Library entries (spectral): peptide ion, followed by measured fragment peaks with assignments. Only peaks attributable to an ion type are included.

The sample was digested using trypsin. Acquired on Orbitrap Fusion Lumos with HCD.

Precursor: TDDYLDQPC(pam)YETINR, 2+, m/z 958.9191
217.081 <7> (b2)
244.092 <3> (internal DQ)
251.102 <9> (internal DY-CO)
272.105 <3> (internal PC(pam))
279.096 <9> (internal DY)
289.161 <6> (y2)
332.108 <33> (b3)
394.126 <4> (internal DDY)
467.177 <15> (a4)
495.171 <11> (b4)
503.292 <11> (y4)
580.261 <4> (a5)
588.776 <3> (y9-H2O++)
590.240 <4> (b5-H2O)
608.258 <4> (b5)
632.336 <7> (y5)
723.276 <4> (b6)
795.398 <8> (y6)
833.327 <3> (b7-H2O)
969.445 <5> (y7)
1066.496 <100> (y8)
1177.529 <10> (y9-NH3)
1194.554 <19> (y9)
1292.547 <5> (y10-NH3)
1309.582 <34> (y10)
1422.664 <13> (y11)
Match confidence: probable

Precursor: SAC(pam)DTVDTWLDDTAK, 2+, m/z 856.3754
159.076 <15> (b2)
319.197 <15> (y3)
333.122 <19> (b3)
373.116 <19> (internal C(pam)DT-H2O)
391.127 <26> (internal C(pam)DT)
434.223 <19> (y4)
549.195 <18> (b5)
549.250 <28> (y5)
662.334 <31> (y6)
848.409 <32> (y7)
949.459 <48> (y8)
1064.484 <100> (y9)
1163.553 <56> (y10)
1264.599 <49> (y11)
1361.608 <14> (y12-H2O)
1379.620 <35> (y12)
Match confidence: probable